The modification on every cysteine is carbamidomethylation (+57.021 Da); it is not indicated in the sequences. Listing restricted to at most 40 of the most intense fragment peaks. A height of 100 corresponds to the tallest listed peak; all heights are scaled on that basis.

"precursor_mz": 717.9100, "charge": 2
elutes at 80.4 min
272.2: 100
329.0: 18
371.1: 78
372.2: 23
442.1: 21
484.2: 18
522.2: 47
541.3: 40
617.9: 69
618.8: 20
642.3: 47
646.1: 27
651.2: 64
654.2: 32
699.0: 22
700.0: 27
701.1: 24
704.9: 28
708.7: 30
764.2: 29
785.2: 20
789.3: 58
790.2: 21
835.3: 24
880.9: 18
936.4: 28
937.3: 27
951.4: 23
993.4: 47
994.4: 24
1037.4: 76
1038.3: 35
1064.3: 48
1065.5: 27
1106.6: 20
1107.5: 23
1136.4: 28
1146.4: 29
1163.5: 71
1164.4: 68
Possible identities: {"SIQLGFFTGLVPR": "firm"}
PTMs: none
Elemental formula: C68H107N17O17
Calculated mass: 1433.8031 Da
Matched intensity: 59%
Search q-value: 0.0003
Neutral mass: 1433.805 Da
Residues whose order the peaks leave open: S1-I2, P12-R13
Peak annotations: 272.2 = y2+; 329.0 = b3+; 371.1 = y3+; 372.2 = y3+ isotope; 442.1 = b4+; 484.2 = y4+; 541.3 = y5+; 617.9 = y11++; 642.3 = y6+; 646.1 = b6+; 708.7 = parent-H2O++; 789.3 = y7+; 790.2 = y7+ isotope; 936.4 = y8+; 951.4 = b9+; 993.4 = y9+; 994.4 = y9+ isotope; 1064.3 = b10+; 1065.5 = b10+ isotope; 1106.6 = y10+; 1146.4 = b11-NH3+; 1163.5 = b11+

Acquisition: Cleavage enzyme: trypsin. MS/MS fragmentation: CID. MS2 resolution: low (0.5 m/z tolerance).